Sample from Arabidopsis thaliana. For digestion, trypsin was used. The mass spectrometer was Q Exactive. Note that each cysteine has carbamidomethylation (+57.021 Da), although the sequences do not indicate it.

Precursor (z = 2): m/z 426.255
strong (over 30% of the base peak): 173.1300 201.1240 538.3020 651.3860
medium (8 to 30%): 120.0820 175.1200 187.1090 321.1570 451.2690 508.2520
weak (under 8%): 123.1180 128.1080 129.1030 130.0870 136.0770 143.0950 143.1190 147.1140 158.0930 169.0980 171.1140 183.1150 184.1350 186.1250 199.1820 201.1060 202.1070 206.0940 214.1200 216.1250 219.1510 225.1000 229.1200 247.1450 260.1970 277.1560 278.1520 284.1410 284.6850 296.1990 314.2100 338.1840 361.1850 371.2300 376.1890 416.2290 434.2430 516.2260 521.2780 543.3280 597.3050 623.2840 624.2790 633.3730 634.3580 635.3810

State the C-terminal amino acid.
Arginine, written R.

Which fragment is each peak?
y1	175.1200
y2	338.1840
y3	451.2690
y4	538.3020
y5	651.3860
b2	201.1240
b3	314.2100
y1-NH3	158.0930
y2-NH3	321.1570
y3-NH3	434.2430
y4-NH3	521.2780
y5-H2O	633.3730
y5-NH3	634.3580
b2-H2O	183.1150
b3-H2O	296.1990
a2	173.1300
int. LY	277.1560
immonium Y	136.0770

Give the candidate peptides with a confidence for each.
SLISLYR, very strong